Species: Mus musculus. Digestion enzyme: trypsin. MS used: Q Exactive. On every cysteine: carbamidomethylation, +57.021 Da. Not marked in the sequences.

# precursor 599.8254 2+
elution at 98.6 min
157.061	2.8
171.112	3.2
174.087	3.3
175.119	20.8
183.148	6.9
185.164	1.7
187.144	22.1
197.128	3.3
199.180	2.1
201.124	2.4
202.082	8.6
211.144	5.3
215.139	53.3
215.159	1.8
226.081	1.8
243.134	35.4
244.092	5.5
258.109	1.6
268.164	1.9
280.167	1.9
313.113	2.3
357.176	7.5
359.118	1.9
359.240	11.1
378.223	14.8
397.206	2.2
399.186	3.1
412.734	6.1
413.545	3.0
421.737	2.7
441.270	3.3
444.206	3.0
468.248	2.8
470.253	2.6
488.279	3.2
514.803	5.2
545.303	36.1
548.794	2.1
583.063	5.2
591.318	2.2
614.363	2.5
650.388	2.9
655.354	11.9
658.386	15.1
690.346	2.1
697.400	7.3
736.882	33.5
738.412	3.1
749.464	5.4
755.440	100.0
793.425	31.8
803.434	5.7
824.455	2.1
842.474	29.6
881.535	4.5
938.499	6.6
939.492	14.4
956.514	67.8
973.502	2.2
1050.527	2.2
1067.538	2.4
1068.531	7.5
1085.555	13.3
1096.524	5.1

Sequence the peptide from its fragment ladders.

The precursor is at m/z 599.8254, its charge is 2+, and its neutral mass is 1197.636 Da.

Beginning at water plus a proton (19.018), read the y ions from the C-terminus:
y1 175.119: +156.101 = R
y3 359.240: +184.121 = perhaps A + L/I (order unknown)
y4 488.279: +129.039 = E
y5 545.303: +57.024 = G
y6 658.386: +113.083 = L/I
y7 755.440: +97.054 = P
y8 842.474: +87.034 = S
y9 956.514: +114.040 = N
y10 1085.555: +129.041 = E
Subtract the last y ion from the whole peptide (MH+): 113.09 = L/I

The b ladder begins at 1.007 (a proton) and is read from the N-terminus:
b2 243.134: +242.127 = perhaps E + L/I, or K + N (order unknown)
b3 357.176: +114.042 = N
b4 444.206: +87.030 = S

These steps get as far as LENSPLGE[gap 184.121]R, leaving the gaps open. Mass does not tell L from I, so L stands for either.

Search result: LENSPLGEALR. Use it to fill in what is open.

AL accounts for the 184.121 gap (calc. 184.121).
Total: 1197.635 Da calculated, 1197.636 Da from the precursor.

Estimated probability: 99%
Labelled peaks: 175.119 [y1], 359.240 [y3], 488.279 [y4], 545.303 [y5], 658.386 [y6], 755.440 [y7], 378.223 [y7 2+], 842.474 [y8], 421.737 [y8 2+], 956.514 [y9], 1085.555 [y10], 243.134 [b2], 357.176 [b3], 444.206 [b4], 738.412 [y7-NH3], 824.455 [y8-H2O], 412.734 [y8-H2O 2+], 938.499 [y9-H2O], 939.492 [y9-NH3], 1067.538 [y10-H2O], 1068.531 [y10-NH3], 215.139 [a2], 171.112 [int LG], 174.087 [int NS-CO], 183.148 [int PL-CO], 202.082 [int NS], 211.144 [int PL], 226.081 [int EN-H2O], 244.092 [int EN], 258.109 [int GEA], 268.164 [int PLG], 397.206 [int PLGE], 468.248 [int PLGEA]